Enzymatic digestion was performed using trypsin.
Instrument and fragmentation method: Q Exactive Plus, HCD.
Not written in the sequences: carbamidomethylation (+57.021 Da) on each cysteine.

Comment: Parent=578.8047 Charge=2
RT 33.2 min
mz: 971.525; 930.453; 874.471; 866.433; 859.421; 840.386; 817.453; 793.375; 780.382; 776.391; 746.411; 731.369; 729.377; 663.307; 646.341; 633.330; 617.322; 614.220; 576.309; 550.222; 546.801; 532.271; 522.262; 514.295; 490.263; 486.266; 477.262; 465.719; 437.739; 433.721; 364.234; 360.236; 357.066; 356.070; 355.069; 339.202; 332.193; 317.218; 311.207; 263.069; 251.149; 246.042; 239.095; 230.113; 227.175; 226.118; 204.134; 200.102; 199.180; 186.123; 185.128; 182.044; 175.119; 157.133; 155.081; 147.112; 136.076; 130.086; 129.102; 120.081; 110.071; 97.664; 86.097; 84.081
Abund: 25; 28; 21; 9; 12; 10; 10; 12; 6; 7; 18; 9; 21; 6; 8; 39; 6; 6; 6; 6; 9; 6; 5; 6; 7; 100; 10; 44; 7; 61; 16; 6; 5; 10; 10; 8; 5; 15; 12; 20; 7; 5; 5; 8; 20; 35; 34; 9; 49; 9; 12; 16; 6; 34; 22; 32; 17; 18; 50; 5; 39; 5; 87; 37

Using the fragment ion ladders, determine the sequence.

Since the precursor at m/z 578.8047 has charge 2+, its neutral mass is 1155.595 Da.

y fragments, read from the C-terminus, starting with one water and one proton (19.018):
y1 147.112: +128.094 = K
y2 204.134: +57.022 = G
y3 317.218: +113.084 = L/I
y ion 646.341: +329.123 = a gap, not read here
y ion 793.375: +147.034 = M(+15.99)
From the final y ion to the whole peptide (MH+): 363.23 = a gap, not read here

Here is the b series, read from the N-terminus and starting from a proton (1.007):
b2 227.175: +226.168 = possibly L/I + L/I
b3 364.234: +137.059 = H
b ion 840.386: +476.152 = a gap, not read here
From the last b ion to the whole peptide (MH+ - H2O): 298.21 = a gap, not read here

Partial sequence: [gap 226.168]HM[+15.9949][gap 329.123]LGK. Mass does not tell L from I, so L stands for either.

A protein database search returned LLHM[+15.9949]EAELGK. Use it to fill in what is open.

Gap 226.168 -> LL (226.168)
Gap 329.123 -> EAE (329.122)
Total: 1155.596 Da calculated, 1155.595 Da from the precursor.

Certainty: 0.99
Explained peaks: K-17 immonium at 84.081, L/I immonium at 86.097, H immonium at 110.071, y1-18 at 129.102, y1-17 at 130.086, y1 at 147.112, y2-18 at 186.123, a2 at 199.180, y2 at 204.134, b2 at 227.175, y3 at 317.218, b3 at 364.234, y8-64^2 at 433.721, y8^2 at 465.719, y9-64^2 at 490.263, y9^2 at 522.262, p-64^2 at 546.801, b5-64 at 576.309, y6 at 646.341, y7-64 at 729.377, b7-64 at 776.391, y7 at 793.375, b7 at 840.386, y8-64 at 866.433